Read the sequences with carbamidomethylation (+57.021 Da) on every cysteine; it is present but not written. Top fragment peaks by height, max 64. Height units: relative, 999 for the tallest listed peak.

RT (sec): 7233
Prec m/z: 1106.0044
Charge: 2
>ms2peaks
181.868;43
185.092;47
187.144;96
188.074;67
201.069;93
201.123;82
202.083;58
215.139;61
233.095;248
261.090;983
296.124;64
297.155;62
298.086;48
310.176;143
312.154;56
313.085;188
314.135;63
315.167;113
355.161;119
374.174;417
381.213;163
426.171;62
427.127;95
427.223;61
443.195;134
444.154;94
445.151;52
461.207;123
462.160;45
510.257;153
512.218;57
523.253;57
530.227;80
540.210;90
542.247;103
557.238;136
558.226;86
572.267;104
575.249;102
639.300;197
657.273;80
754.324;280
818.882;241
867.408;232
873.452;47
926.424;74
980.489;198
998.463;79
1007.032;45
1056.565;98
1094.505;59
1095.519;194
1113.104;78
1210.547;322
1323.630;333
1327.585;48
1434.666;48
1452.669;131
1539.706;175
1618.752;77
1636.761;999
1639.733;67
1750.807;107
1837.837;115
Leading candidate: MELSNPSELDDLLDEEAYK (99%)
PTMs: none | Elemental formula: C94H147N21O38S | Share of listed intensity explained: 76% | Bond coverage: 16 of 18 | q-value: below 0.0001 | Observed mass: 2209.994 Da
Assigned peaks: internal-PS = 185.092 | internal-LS = 201.123 | internal-SN = 202.083 | a2 = 233.095 | b2 = 261.090 | internal-PSE-H2O = 296.124 | internal-LSN-H2O = 297.155 | y2 = 310.176 | internal-PSE = 314.135 | internal-LSN = 315.167 | b3 = 374.174 | y3 = 381.213 | b4-H2O = 443.195 | b4 = 461.207 | y4 = 510.257 | internal-PSELD = 542.247 | b5-H2O = 557.238 | b5-NH3 = 558.226 | b5 = 575.249 | y5 = 639.300 | internal-PSELDD = 657.273 | y6 = 754.324 | y14^2 = 818.882 | y7 = 867.408 | y8 = 980.489 | y9 = 1095.519 | y10 = 1210.547 | y11 = 1323.630 | y12-H2O = 1434.666 | y12 = 1452.669 | y13 = 1539.706 | y14-H2O = 1618.752 | y14 = 1636.761 | y15 = 1750.807 | y16 = 1837.837

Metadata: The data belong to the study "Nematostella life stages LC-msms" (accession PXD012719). The sample derives from Nematostella vectensis. Enzyme used for proteolysis: trypsin. Setup: Q Exactive, HCD.